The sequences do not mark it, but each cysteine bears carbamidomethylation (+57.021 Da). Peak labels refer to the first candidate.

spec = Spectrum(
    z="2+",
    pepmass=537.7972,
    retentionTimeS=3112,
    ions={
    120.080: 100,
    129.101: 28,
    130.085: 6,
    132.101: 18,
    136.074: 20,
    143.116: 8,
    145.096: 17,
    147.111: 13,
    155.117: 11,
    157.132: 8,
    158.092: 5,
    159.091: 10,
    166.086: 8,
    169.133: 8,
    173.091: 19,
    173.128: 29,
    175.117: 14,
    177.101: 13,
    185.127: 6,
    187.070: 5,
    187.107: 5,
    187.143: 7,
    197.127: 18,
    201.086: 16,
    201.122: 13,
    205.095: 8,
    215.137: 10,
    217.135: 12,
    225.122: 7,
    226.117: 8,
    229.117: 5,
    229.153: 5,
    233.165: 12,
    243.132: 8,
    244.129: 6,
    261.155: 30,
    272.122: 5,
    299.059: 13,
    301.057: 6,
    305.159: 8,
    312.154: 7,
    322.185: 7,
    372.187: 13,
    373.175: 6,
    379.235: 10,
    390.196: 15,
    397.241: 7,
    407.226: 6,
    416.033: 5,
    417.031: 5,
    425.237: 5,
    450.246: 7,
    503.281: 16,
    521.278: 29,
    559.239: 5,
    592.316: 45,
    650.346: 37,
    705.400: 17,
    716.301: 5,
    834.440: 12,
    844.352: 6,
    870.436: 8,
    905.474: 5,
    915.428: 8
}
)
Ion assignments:
ion	m/z
imm. F	120.080
y5	650.346
y2	261.155
y1-H2O	129.101
a2	197.127
y4	503.281
y3	390.196
y3-H2O	372.187
y1	147.111
b3	312.154
b2	225.122
a4	397.241
y2-NH3	244.129
b4-H2O	407.226
y1-NH3	130.085
b4	425.237
Possible identities:
* (pyro)-QLSIFLENK [95%]
Mods: cyclisation to pyroglutamate on the N-terminus | Elemental formula: C50H79N11O15 | Monoisotopic mass: 1073.5757 Da | Error: +3.8 ppm | Bonds covered: 7 of 8

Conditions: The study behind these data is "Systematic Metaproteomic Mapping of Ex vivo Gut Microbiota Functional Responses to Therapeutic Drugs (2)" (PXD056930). Sample conditions: organism: human gut metagenome; material: feces (ex vivo cultured gut microbiota). Enzymatic digestion was performed using trypsin. Instrument: Orbitrap Exploris 480, HCD.